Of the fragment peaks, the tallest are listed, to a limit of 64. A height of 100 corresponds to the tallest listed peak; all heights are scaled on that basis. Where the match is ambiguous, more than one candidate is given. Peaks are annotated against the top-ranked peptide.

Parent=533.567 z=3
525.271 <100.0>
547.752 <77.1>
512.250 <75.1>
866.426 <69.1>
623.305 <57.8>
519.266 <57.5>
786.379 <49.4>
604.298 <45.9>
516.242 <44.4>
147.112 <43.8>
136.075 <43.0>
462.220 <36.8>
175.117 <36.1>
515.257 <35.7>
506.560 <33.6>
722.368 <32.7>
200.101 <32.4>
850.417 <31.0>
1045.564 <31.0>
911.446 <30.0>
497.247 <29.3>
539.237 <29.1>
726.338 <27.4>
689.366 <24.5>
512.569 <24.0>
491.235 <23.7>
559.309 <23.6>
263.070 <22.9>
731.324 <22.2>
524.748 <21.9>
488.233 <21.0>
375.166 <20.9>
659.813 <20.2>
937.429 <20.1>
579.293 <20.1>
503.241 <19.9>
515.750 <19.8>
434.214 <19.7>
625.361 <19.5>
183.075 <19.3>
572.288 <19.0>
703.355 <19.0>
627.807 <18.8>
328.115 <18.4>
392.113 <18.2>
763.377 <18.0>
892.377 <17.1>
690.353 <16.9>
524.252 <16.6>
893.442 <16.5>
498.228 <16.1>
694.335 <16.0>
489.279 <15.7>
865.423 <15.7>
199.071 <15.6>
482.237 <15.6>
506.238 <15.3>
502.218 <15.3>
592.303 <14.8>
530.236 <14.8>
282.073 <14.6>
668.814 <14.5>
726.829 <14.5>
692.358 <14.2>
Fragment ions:
ion	m/z
y1 +K	147.11
y5	623.31
y6 +Y	786.38
y7(2+) +H	462.22
y9(2+) +GN	547.75
y10(2+) +I	604.30
y11(2+) +E	668.81
y12(2+) +D	726.34
b2 +M[+15.9949]D	263.07
b3 +E	392.11
y5-CH4SO	559.31
y9-CH4SO(2+)	515.75
y9-NH3(2+)	539.24
y11-H2O(2+)	659.81
b2-CH4SO	199.07
b3-CH4SO	328.12
Y immonium	136.08
Peptide call: M[+15.9949]DEIGNHYTEM[+15.9949]VK, high
Matched intensity: 31%; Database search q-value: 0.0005; Residues whose order the peaks leave open: G5-N6, T9-V12

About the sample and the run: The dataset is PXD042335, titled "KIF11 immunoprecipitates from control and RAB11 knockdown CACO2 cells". Organism of origin: Homo sapiens. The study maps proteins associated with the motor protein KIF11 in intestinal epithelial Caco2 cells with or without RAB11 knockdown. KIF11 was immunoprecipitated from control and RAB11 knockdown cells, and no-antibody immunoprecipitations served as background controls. Experimental condition: strain: Caco2; material: cell lysate immunoprecipitate. Digest: trypsin. Measured on Q Exactive HF (HCD).